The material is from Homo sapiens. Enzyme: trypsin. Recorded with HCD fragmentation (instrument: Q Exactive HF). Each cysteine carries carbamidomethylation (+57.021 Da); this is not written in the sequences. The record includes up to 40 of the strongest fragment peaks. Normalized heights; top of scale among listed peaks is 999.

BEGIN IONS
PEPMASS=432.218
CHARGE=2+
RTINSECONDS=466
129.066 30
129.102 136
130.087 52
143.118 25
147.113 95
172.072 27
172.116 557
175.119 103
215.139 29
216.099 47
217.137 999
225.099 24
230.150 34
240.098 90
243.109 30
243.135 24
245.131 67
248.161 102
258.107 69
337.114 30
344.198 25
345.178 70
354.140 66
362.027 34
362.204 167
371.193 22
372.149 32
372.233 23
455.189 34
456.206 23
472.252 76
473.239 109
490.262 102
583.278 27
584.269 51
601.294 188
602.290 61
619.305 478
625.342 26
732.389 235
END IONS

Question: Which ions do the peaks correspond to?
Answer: 147.113 y1, 248.161 y2, 362.204 y3, 490.262 y4, 619.305 y5, 732.389 y6, 245.131 b2, 129.102 y1-18, 130.087 y1-17, 230.150 y2-18, 345.178 y3-17, 472.252 y4-18, 473.239 y4-17, 601.294 y5-18, 217.137 a2, 215.139 internal IE-28, 216.099 internal NT, 240.098 internal EQ-18, 243.109 internal QN, 243.135 internal IE, 258.107 internal EQ, 354.140 internal EQN-18, 371.193 internal IEQ, 372.149 internal EQN

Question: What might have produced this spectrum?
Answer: MIEQNTK
Probability: 0.99
Not ruled out: none found